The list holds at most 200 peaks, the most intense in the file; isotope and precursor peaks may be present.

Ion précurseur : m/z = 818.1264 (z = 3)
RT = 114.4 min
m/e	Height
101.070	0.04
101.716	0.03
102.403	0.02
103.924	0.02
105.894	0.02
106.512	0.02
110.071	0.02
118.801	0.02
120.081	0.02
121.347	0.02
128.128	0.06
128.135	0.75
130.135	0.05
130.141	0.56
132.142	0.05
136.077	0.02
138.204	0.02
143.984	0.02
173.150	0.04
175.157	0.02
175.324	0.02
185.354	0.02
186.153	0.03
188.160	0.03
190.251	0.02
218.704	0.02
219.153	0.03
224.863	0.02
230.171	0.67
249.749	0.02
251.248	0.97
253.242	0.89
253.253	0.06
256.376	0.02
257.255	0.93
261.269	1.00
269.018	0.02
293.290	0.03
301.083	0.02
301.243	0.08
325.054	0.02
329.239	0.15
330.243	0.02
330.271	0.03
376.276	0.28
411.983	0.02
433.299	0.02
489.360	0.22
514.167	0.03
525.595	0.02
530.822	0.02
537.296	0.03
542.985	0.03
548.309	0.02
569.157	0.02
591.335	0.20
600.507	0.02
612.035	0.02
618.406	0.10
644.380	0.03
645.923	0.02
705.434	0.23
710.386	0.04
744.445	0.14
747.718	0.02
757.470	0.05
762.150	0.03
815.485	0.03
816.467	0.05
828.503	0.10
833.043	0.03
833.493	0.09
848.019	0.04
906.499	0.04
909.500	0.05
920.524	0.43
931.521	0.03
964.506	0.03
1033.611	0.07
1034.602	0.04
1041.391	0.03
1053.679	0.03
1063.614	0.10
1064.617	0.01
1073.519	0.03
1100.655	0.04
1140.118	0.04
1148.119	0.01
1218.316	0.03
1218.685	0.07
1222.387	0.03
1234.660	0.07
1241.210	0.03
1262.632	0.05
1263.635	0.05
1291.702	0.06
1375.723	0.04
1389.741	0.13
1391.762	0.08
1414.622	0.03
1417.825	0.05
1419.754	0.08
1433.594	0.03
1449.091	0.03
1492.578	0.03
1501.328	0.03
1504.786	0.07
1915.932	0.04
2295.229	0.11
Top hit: [+229.1629]-VFDK[+229.1629]DGNGQISQSELK[+229.1629]
Confidence: 0.99
Could also be: none in contention
Modifications: a TMT 6/10/11-plex tag on the N-terminus, a TMT 6/10/11-plex tag on K4 and a TMT 6/10/11-plex tag on K16; Molecular formula: C99[13C]12H181N24[15N]3O34; Monoisotopic mass: 2451.3578 Da; Precursor mass error: -0.2 ppm; Intensity explained: 44%; Backbone bonds with an ion: 13 of 15; Protein match: EF-hand domain-containing protein (MGAL_10B058419, A0A8B6FTZ1); Residues the ladder does not order: F2-D3, G6-N7
Annotated peaks:
376.276 y(1)
489.360 y(2)
618.406 y(3)
705.434 y(4)
833.493 y(5)
920.524 y(6)
1033.611 y(7)
1218.685 y(9)
1389.741 y(11)
1504.786 y(12)
931.521 y(13)++
329.239 b(1)
591.335 b(3)
1063.614 b(5)
1291.702 b(8)
1419.754 b(9)
710.386 b(9)++
815.485 y(5)-H2O
816.467 y(5)-NH3
301.243 a(1)
1391.762 a(9)
101.070 immonium Q
120.081 immonium F
230.171 whole tag
128.128 reporter
128.135 reporter
130.135 reporter
130.141 reporter
330.243 b(1) 13C
1064.617 b(5) 13C

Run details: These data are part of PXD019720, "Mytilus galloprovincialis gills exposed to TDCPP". Taxon: Mytilus galloprovincialis. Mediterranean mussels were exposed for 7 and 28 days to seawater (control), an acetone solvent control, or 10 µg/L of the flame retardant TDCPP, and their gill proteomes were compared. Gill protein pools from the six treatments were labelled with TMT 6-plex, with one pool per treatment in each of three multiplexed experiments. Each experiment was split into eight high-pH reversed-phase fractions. The sample: run type: fraction series; material: gills; mixed conditions: control, solvent control (acetone) and TDCPP 10 µg/L at 7 and 28 days; extract: high pH reversed-phase peptide fraction; fraction: fraction 5. Proteolytic enzyme: trypsin. Analysis was carried out on LTQ Orbitrap Elite.